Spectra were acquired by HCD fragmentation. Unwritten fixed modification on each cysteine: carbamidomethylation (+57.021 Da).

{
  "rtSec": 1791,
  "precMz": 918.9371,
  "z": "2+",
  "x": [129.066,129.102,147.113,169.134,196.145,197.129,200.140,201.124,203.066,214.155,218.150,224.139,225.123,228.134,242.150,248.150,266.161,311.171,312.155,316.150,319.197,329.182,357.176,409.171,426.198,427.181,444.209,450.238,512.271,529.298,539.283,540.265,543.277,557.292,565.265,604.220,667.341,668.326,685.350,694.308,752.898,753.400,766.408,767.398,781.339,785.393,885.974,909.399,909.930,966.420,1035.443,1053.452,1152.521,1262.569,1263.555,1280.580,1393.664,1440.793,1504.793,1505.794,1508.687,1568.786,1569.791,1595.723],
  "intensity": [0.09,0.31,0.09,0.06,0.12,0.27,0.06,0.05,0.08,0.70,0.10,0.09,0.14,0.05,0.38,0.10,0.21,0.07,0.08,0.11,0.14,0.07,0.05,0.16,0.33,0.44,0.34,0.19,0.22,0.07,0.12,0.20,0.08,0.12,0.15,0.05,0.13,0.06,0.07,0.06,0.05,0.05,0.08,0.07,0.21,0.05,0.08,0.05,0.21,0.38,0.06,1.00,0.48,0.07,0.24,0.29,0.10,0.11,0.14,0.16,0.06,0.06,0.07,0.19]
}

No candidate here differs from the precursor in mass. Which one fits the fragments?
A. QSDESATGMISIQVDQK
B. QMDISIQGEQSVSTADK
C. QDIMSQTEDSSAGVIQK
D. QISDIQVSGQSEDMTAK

D. Per candidate, the matched b and y ions number 1 for A, 1 for B, 2 for C and 20 for D.

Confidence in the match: almost certain
Annotated peaks: [(129.10, "y1-H2O"), (147.11, "y1"), (200.14, "y2-H2O"), (201.12, "y2-NH3"), (203.07, "int. SD"), (214.16, "a2"), (218.15, "y2"), (224.14, "b2-H2O"), (225.12, "b2-NH3"), (228.13, "int. QV"), (242.15, "b2"), (311.17, "b3-H2O"), (312.16, "b3-NH3"), (316.15, "int. ISD"), (319.20, "y3"), (329.18, "b3"), (357.18, "int. DIQ"), (426.20, "b4-H2O"), (427.18, "b4-NH3"), (444.21, "b4"), (450.24, "y4"), (529.30, "a5"), (539.28, "b5-H2O"), (540.27, "b5-NH3"), (557.29, "b5"), (565.27, "y5"), (667.34, "b6-H2O"), (668.33, "b6-NH3"), (685.35, "b6"), (694.31, "y6"), (766.41, "b7-H2O"), (767.40, "b7-NH3"), (781.34, "y7"), (909.40, "y8"), (909.93, "parent-H2O++"), (966.42, "y9"), (1035.44, "y10-H2O"), (1053.45, "y10"), (1152.52, "y11"), (1262.57, "y12-H2O"), (1263.56, "y12-NH3"), (1280.58, "y12"), (1393.66, "y13"), (1508.69, "y14"), (1595.72, "y15")]